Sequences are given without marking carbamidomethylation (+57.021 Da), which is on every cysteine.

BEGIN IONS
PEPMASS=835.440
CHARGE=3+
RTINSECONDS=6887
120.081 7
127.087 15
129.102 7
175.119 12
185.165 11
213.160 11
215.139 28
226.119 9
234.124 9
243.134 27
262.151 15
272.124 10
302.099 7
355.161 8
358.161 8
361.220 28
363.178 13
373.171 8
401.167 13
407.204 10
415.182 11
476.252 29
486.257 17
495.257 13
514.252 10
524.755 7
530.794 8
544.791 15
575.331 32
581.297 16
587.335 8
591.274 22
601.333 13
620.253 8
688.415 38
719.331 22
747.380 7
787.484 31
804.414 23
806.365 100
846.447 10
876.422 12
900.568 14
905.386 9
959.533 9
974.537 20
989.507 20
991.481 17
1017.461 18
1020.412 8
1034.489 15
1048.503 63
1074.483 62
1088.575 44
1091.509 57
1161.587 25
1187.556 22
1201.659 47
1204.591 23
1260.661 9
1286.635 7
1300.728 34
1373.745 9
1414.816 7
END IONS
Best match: IEDGVPQHLVLVLGGK(+43.01)SQDDVSR
Estimated confidence: fairly high
Alternative assignments: none in contention
Formula: C107H178N32O37
Share of listed intensity explained: 70%
Bond coverage: 18 of 22
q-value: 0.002
From protein: Collagen alpha-3(VI) chain (COL6A3, P12111)
Protein positions: 1536-1558
Fragment matches:
175.119,y1
185.165,internal LV-CO
213.160,internal LV
215.139,a2
226.119,internal PQ
243.134,b2
262.151,y2
272.124,internal DGV
302.099,internal EDG
358.161,b3
361.220,y3
363.178,internal PQH
401.167,internal EDGV
415.182,b4
476.252,y4
486.257,b9-H2O²⁺
495.257,b9²⁺
514.252,b5
544.791,b10²⁺
575.331,internal PQHLV
591.274,y5
601.333,b11²⁺
688.415,internal PQHLVL
719.331,y6
806.365,y7
876.422,b8
989.507,b9
1017.461,y9-NH3
1034.489,y9
1074.483,y10-NH3
1088.575,b10
1091.509,y10
1187.556,y11-NH3
1201.659,b11
1204.591,y11
1286.635,y12-NH3
1300.728,b12

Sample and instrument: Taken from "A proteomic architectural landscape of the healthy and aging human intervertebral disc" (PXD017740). Biological source: Homo sapiens. Conditions of this sample: material: intervertebral disc; extract: 4M guanidine hydrochloride extract, tryptic peptides; fraction: high pH reversed-phase fraction 2. Cleaved with trypsin. MS instrument: Orbitrap Fusion Lumos | fragmentation: HCD.